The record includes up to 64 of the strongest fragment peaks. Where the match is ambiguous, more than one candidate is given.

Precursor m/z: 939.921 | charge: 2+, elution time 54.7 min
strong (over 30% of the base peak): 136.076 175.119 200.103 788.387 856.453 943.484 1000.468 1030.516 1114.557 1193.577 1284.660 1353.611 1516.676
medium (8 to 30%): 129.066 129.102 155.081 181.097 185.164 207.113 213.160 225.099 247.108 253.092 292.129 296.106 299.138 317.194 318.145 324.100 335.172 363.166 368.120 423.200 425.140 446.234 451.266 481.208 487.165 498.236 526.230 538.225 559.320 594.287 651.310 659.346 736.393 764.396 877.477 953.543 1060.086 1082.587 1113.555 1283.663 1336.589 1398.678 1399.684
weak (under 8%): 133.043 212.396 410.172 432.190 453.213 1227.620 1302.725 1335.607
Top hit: no peptide assigned
Measured neutral mass: 1877.827 Da

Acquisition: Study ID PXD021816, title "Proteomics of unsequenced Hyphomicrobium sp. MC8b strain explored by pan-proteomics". Organism of origin: Hyphomicrobium sp. MC8b. Sample details: strain: MC8b; material: cells; medium: mineral minimal medium; time: exponential phase; genome: PRJEB40967. Digest: trypsin. Instrument | Q Exactive HF.